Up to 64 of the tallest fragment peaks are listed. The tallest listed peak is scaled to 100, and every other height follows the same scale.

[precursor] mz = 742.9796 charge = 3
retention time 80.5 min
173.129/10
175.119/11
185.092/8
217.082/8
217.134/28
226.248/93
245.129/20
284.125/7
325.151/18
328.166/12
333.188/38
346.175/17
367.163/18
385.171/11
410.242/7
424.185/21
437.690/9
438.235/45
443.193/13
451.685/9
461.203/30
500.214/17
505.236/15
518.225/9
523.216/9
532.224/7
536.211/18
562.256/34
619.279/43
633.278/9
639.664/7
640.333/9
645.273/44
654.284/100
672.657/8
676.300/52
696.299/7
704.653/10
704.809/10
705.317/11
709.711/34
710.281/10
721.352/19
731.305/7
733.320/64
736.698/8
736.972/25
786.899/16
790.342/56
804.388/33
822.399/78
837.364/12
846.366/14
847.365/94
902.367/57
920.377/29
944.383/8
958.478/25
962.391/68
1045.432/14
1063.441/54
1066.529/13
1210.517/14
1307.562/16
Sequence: SPAS[+79.9663]LPDATPFTDGGGGGGGDTGR (confidence 55%) or S[+79.9663]PASLPDATPFTDGGGGGGGDTGR (confidence 45%)
Same sequence; the site is what is uncertain.
From protein: AMP deaminase (AMPD, O80452) | Residues: 73-96 | Organism: Arabidopsis thaliana | Neutral mass: 2225.917 Da
Assignments for the leading candidate: y1 = 175.119, b2 = 185.092, internal-TD = 217.082, internal-PF-28 = 217.134, internal-PF = 245.129, internal-PDA = 284.125, b4-98 = 325.151, internal-TPF-18 = 328.166, y3 = 333.188, internal-TPF = 346.175, y9^2 = 367.163, internal-PDAT = 385.171, y11^2 = 424.185, b5-98 = 438.235, internal-PFTD = 461.203, y5 = 505.236, internal-PFTDG = 518.225, y13-18^2 = 523.216, y13^2 = 532.224, b5 = 536.211, y6 = 562.256, y7 = 619.279, y15-18^2 = 645.273, y15^2 = 654.284, y8 = 676.300, y16-17^2 = 696.299, y16^2 = 704.809, b8-98 = 721.352, y9 = 733.320, parent-18^3 = 736.972, y10 = 790.342, b9-98 = 822.399, y19-18^2 = 837.364, y19^2 = 846.366, y11 = 847.365, b9-18 = 902.367, b9 = 920.377, y12-18 = 944.383, y12 = 962.391, y13-18 = 1045.432, y13 = 1063.441, b11-98 = 1066.529, y14 = 1210.517, y15 = 1307.562

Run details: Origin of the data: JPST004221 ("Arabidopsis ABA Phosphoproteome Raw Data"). The sample is from Arabidopsis thaliana. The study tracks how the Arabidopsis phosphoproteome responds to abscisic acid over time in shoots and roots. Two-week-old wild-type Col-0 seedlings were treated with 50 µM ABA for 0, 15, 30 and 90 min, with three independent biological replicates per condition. The sample: strain: Col-0; genotype: wild type; material: root; treatment: abscisic acid (ABA); dose: 50 µM; time: 0 min; extract: phosphopeptide enrichment (HAMMOC). The protease here was trypsin. Measured on Q Exactive (HCD).